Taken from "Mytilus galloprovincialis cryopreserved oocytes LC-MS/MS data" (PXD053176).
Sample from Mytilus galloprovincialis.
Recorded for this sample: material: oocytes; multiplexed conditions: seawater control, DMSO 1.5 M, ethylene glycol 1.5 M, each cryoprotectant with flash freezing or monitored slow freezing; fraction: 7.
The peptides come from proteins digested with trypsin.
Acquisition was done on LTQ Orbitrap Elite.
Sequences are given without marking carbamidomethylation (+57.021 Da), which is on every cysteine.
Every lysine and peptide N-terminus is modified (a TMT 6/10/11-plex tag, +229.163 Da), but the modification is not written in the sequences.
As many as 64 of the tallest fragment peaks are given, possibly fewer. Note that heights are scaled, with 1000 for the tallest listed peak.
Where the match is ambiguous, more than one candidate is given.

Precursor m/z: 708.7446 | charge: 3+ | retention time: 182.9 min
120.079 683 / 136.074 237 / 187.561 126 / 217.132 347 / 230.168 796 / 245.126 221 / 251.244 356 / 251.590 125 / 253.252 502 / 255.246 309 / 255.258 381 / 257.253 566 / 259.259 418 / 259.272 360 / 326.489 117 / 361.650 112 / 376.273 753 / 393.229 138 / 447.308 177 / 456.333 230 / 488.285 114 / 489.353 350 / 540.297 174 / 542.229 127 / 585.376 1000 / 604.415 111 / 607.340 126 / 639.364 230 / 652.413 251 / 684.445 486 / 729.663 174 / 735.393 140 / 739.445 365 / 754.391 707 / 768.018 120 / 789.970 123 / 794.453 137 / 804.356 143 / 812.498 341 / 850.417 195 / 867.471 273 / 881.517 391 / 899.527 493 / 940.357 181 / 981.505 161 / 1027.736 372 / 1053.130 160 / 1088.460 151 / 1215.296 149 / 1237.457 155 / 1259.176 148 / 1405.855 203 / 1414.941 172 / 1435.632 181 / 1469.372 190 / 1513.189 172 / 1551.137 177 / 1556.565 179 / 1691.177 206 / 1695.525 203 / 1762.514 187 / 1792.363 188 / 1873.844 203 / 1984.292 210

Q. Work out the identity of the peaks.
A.
- 120.079: Imm-F
- 136.074: Imm-Y
- 230.168: whole tag
- 376.273: y1
- 456.333: b2
- 489.353: y2
- 585.376: b3
- 652.413: y3
- 684.445: b4
- 739.445: y4
- 812.498: b5
- 881.517: b6-H2O
- 899.527: b6

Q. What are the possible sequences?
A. LLEVQSPFLESYLK
Confidence: 99%
Probably mixed in: YFVDLNFFDGACAK, 3+, precursor 709.03. Ions: y2 447.308, b2 540.297, y3 607.340, b3 639.364, y5 735.393, b4 754.391, y6 850.417, b5 867.471